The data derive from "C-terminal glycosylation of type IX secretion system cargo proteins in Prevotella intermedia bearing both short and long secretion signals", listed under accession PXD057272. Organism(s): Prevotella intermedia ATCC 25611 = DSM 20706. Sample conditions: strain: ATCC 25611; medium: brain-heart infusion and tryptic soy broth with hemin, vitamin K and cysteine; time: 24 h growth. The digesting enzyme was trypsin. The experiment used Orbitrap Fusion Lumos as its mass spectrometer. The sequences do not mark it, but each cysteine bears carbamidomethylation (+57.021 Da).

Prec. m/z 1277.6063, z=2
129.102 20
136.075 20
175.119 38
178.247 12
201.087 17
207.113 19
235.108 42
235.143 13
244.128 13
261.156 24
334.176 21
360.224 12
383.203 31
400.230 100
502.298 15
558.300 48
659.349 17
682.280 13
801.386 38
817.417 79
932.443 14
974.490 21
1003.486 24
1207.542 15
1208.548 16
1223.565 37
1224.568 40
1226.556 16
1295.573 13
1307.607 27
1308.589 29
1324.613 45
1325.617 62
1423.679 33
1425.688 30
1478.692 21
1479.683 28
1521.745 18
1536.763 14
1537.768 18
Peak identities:
136.075 → Imm-Y
175.119 → y1
207.113 → a2
235.108 → b2
334.176 → b3
383.203 → y3-NH3
400.230 → y3
558.300 → y5
659.349 → y6
817.417 → y8
932.443 → y9
1003.486 → y10
1223.565 → y12
1224.568 → y12 13C
1324.613 → y13
1325.617 → y13 13C
1423.679 → y14
1536.763 → y15
1537.768 → y15 13C
Leading candidate: YAVDNNNNLLVTGYADSATGTPQR
Reliability: 99%
Alternative assignments: none
Elemental formula: C108H168N32O40 | Theoretical neutral mass: 2553.2096 Da | Explained intensity: 63% | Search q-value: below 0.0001 | Order not fixed by the main ion series: Y1-A2, D4-L9, G13-Y14, S17-A18, G20-T21, P22-Q23